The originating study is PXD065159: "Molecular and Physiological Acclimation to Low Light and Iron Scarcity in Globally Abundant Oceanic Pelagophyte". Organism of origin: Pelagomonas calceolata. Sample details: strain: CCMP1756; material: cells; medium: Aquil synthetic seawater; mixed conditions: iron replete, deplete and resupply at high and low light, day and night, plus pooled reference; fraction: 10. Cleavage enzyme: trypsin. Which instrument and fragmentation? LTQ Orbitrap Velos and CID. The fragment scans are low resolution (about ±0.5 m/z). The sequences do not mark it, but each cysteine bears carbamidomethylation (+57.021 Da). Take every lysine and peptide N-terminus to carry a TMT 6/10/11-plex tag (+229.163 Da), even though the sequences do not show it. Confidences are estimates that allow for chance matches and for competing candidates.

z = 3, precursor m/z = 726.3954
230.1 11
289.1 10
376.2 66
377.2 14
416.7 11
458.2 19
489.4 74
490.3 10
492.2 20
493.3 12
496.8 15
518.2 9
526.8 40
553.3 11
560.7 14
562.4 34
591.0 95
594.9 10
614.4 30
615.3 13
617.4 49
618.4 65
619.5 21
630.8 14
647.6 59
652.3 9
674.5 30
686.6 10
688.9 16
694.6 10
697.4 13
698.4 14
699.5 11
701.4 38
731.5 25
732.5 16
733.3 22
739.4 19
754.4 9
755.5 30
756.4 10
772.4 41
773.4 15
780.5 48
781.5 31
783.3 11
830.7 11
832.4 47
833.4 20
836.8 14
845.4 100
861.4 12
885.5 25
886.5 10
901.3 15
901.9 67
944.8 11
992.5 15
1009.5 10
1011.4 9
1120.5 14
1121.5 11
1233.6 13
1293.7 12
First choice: ICDDVCQLNVLELK
Est. probability: 0.99
Could also be: none found
Mods: only the fixed ones
Precursor error: +0.3 ppm
Backbone bonds with an ion: 10 of 13
Protein: Large ribosomal subunit protein bL12 C-terminal domain-containing protein (PECAL_4P22490, A0A8J2X4X0)
Taxon: Pelagomonas calceolata
Observed mass: 2176.164 Da
Ion assignments:
ion	m/z
y1	376.2
y2	489.4
y3	618.4
y4	731.5
y5	830.7
b4	733.3
b5	832.4
b6	992.5
b7	1120.5
b7 2+	560.7
b8	1233.6
b8 2+	617.4
b9 2+	674.5
b12 2+	845.4
b13 2+	901.9
y11 2+ or b11 2+	780.5
y1 isotope	377.2
y2 isotope	490.3
y3 isotope	619.5
b5 isotope	833.4
b7 isotope	1121.5